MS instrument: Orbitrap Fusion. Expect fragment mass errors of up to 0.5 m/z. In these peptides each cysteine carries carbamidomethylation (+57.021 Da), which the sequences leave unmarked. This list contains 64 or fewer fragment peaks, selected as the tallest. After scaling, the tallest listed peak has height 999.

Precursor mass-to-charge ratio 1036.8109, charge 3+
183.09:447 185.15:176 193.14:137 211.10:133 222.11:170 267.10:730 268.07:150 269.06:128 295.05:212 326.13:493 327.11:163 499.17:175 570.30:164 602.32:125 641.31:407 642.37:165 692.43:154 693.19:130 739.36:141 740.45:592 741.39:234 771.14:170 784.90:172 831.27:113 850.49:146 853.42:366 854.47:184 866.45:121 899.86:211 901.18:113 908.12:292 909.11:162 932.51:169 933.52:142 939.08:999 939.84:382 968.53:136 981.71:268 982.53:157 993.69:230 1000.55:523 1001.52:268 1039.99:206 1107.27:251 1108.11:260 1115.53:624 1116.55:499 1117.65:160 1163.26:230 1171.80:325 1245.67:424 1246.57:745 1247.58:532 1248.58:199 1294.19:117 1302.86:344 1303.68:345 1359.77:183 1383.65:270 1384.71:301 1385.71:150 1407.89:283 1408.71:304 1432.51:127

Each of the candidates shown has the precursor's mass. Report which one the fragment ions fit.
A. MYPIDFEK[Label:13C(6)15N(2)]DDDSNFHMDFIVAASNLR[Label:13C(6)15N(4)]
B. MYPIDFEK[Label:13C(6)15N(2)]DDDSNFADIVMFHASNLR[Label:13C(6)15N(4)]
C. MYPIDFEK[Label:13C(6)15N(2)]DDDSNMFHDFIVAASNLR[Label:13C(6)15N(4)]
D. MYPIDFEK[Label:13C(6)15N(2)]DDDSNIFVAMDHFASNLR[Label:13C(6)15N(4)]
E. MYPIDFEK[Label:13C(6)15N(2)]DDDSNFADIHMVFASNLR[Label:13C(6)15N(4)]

A

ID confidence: 0.99
Interpreted peaks:
  185.15 y1
  267.10 a2
  295.05 b2
  499.17 y4
  570.30 y5
  602.32 b5-H2O
  641.31 y6
  642.37 y6 M+1
  692.43 y12²⁺
  740.45 y7
  741.39 y7 M+1
  853.42 y8
  854.47 y8 M+1
  866.45 y15²⁺
  899.86 b23³⁺
  939.08 y24³⁺
  981.71 y17²⁺
  1000.55 y9
  1001.52 y9 M+1
  1107.27 y19²⁺
  1115.53 y10
  1116.55 y10 M+1
  1171.80 y20²⁺
  1246.57 y11
  1247.58 y11 M+1
  1302.86 y22²⁺
  1383.65 y12
  1407.89 y24²⁺